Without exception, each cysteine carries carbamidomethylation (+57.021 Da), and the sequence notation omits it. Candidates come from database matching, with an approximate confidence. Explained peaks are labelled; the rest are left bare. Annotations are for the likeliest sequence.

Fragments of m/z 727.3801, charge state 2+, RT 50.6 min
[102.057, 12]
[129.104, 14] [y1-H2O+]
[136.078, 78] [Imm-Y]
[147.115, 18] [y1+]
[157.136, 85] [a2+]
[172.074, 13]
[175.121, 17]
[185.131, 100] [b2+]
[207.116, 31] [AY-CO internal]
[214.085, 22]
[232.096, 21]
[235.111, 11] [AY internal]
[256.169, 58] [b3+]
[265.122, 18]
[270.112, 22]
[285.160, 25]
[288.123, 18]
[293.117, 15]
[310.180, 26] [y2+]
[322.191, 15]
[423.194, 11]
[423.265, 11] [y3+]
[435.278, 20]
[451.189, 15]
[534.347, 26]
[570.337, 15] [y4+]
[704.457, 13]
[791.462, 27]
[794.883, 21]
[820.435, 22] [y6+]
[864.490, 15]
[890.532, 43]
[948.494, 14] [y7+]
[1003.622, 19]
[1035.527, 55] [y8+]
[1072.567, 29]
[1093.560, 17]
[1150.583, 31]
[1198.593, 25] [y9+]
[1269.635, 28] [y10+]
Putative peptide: ALAYSQSYFIYK
ID confidence: very high
Mods: none
Molecular formula: C71H100N14O19
Share of listed intensity explained: 55%
Bonds covered: 9 of 11
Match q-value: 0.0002
Source protein: DUF975 family protein (RAK27_03410, A0AAW9JYB8)
Organism: Carnobacterium maltaromaticum
Measured neutral mass: 1452.746 Da

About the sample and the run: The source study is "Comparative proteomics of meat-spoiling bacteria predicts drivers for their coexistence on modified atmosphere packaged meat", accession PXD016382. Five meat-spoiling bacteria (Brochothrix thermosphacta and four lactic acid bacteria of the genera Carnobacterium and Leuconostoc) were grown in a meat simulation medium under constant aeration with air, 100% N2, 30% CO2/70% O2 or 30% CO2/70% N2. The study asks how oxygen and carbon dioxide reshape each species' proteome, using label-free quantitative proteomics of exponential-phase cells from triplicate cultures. Sample details: material: bacterial cells; medium: meat simulation medium; time: exponential growth phase. Proteins were digested with trypsin. The fragmentation method was HCD, and the measurements were made on Q Exactive HF-X.